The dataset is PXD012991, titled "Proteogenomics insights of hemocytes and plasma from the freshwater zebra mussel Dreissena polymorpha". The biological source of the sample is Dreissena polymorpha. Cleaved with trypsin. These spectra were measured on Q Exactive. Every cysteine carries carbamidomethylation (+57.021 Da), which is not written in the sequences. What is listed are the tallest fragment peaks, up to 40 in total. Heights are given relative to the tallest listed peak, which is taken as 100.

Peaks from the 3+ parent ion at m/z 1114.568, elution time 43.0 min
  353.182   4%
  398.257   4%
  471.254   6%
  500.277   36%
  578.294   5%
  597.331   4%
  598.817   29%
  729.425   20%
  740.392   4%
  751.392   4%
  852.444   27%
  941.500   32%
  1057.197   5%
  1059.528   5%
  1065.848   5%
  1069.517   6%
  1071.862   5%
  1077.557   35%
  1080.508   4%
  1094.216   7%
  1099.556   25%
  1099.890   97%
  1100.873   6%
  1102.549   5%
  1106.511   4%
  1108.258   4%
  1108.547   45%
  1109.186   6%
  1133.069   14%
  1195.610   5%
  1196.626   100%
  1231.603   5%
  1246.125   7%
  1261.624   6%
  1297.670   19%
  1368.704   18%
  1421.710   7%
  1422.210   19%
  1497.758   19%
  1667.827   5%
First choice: KIEEPPGTPQPGPSTSAGIEATPGTPDTKPVER - 0.90
Modified residues: none; Formula: C144H233N39O52; Share of listed intensity explained: 73%; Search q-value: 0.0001
Ion assignments: {"y11": 1196.626, "parent-H2O 3+": 1108.547, "b4": 500.277, "b10": 1077.557, "y8": 941.500, "y11 2+": 598.817, "b8": 852.444, "y10": 1099.556, "y6": 729.425, "y12": 1297.670, "b29 2+ iso1": 1422.210, "y14": 1497.758, "y13": 1368.704, "y23 2+": 1133.069, "b29 2+": 1421.710, "y8 2+": 471.254, "y32 3+": 1071.862, "b10-H2O": 1059.528, "internal PPGTPQ": 578.294, "y16": 1667.827, "b5": 597.331, "b7": 751.392, "internal PPGT": 353.182}